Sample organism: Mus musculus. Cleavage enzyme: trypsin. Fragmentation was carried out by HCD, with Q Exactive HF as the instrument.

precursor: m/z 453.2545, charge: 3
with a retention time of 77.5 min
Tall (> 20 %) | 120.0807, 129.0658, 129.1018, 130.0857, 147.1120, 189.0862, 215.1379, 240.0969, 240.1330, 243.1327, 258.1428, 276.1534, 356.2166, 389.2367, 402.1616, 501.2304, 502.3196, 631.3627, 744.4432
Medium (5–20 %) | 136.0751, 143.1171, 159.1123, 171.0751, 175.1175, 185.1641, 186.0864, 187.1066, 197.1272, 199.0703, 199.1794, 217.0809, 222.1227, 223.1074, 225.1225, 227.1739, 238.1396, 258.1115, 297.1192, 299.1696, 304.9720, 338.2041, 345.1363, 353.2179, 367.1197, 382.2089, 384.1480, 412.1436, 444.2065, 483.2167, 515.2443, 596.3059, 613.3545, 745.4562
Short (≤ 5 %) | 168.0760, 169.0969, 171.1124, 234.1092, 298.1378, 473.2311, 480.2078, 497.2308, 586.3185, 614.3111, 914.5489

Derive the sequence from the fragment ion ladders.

Precursor record: m/z 453.2545 | charge 3+ | neutral mass 1356.742 Da.

y ions in order from the C-terminus, measured from water plus a proton (19.018):
y1 147.1120: +128.0942 = K
y2 276.1534: +129.0414 = E
y3 389.2367: +113.0833 = L/I
y4 502.3196: +113.0829 = L/I
y5 631.3627: +129.0431 = E
y6 744.4432: +113.0805 = L/I
y8 914.5489: +170.1057 = a gap consistent with A + V, or G + L/I
Remainder from the last y ion to MH+: 443.20 = an unassigned stretch

Reading from the N-terminal end, the b series starts at a proton (1.007):
b2 187.1066: +186.0993 = a gap consistent with S + V
b4 444.2065: +257.0999 = a gap consistent with A + W, or C(+57.02) + P, or E + Q
b5 501.2304: +57.0239 = G
b6 614.3111: +113.0807 = L/I

So far the sequence reads <gap 186.0993><gap 257.0999>GLLELLEK, with masses in place of the unread parts. L = Leu or Ile.

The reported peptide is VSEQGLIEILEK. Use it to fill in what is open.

186.0993 Da is VS, whose residues add up to 186.100.
257.0999 Da is EQ, whose residues add up to 257.101.
The peptide's calculated mass is 1356.750 Da.

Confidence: 0.99
Marked peaks: 129.1018 is y1-H2O, 130.0857 is y1-NH3, 143.1171 is internal-GL-CO, 147.1120 is y1, 159.1123 is a2, 169.0969 is b2-H2O, 171.1124 is internal-GL, 186.0864 is internal-QG, 187.1066 is b2, 189.0862 is internal-SE-CO, 199.0703 is internal-SE-H2O, 199.1794 is internal-LI-CO, 215.1379 is internal-IE-CO, 217.0809 is internal-SE, 225.1225 is internal-IE-H2O, 227.1739 is internal-LI, 243.1327 is internal-IE, 258.1428 is y2-H2O, 276.1534 is y2, 298.1378 is b3-H2O, 299.1696 is internal-QGL, 338.2041 is internal-LIE-H2O, 345.1363 is internal-SEQ, 356.2166 is internal-LIE, 389.2367 is y3, 402.1616 is internal-SEQG, 444.2065 is b4, 473.2311 is a5, 483.2167 is b5-H2O, 501.2304 is b5, 502.3196 is y4, 586.3185 is a6, 596.3059 is b6-H2O, 613.3545 is y5-H2O, 614.3111 is b6, 631.3627 is y5, 744.4432 is y6, 914.5489 is y8